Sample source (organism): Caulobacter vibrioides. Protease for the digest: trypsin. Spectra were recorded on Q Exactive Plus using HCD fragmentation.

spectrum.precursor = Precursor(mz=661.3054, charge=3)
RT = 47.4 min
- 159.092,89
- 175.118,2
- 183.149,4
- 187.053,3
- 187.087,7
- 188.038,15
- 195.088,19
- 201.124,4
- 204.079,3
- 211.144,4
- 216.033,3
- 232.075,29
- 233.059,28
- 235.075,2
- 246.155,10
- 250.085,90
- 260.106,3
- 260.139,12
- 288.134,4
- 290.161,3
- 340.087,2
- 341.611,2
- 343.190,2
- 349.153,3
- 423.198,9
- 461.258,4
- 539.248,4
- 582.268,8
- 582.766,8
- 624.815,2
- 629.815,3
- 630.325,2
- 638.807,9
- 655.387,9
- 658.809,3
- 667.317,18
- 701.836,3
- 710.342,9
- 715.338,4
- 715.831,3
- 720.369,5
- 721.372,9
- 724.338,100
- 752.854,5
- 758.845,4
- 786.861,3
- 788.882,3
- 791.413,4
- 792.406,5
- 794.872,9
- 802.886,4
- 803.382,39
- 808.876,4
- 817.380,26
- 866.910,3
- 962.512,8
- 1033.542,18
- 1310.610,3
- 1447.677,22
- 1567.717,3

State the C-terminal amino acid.
A = alanine.

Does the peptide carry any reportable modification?
Yes, it carries carbamidomethylation on C16.

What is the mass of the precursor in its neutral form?
From (m/z − 1.00728) × 3 we get 1980.894 Da.

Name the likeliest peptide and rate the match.
HGLDNYRGYSLGNWVC[+57.0215]A
How sure: 0.99

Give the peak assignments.
159.092	imm W
195.088	b2
201.124	int. SL
232.075	y2-H2O
250.085	y2
260.106	int. VC[+57.0215]
290.161	b3-H2O
349.153	y3
423.198	b4
582.268	b10++
582.766	b10++ M+1
638.807	b11++
658.809	b12-NH3++
667.317	b12++
715.338	b13-H2O++
715.831	b13-NH3++
724.338	b13++
817.380	b14++
866.910	b15++
1447.677	b13